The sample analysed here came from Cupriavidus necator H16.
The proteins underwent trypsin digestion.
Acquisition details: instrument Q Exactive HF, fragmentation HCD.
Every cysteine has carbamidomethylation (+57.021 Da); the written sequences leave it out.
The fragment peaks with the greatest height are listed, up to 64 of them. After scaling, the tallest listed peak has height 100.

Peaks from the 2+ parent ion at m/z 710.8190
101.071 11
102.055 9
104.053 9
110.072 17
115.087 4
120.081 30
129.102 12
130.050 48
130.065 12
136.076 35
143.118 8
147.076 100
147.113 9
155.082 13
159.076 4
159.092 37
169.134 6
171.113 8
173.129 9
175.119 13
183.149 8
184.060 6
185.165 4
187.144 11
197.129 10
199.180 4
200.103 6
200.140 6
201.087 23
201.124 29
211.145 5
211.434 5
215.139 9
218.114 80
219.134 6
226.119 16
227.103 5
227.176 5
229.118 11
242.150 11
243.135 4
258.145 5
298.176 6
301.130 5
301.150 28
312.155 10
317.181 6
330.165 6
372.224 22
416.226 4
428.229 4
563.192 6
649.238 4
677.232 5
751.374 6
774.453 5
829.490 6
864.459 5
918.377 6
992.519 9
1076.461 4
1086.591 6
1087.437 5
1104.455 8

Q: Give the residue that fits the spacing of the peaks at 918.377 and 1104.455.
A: Gap 186.078: tryptophan (W), residue mass 186.079.

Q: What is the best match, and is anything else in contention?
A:
- GAIWNM[Oxidation]DGGWVAQ, 0.99

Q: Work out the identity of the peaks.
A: 101.071 [a2]; 104.053 [imm(M)]; 130.050 [y1-NH3]; 143.118 [int. VA-CO]; 147.076 [y1]; 159.092 [imm(W)]; 171.113 [int. VA]; 200.103 [y2-H2O]; 201.087 [y2-NH3]; 218.114 [y2]; 242.150 [b3]; 301.130 [int. WN]; 317.181 [y3]; 428.229 [b4]; 563.192 [int. WNM[Oxidation]D]; 918.377 [b9]; 1076.461 [a10]; 1087.437 [b10-NH3]; 1104.455 [b10]

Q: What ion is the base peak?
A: The signal at m/z 147.076 is annotated y1: the last residue (Q), charge 1+.

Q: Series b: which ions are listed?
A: b3, b4, b9 and b10.

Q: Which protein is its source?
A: D-beta-hydroxybutyrate dehydrogenase (hbdH1, Q9X6U2), residues 246 to 258.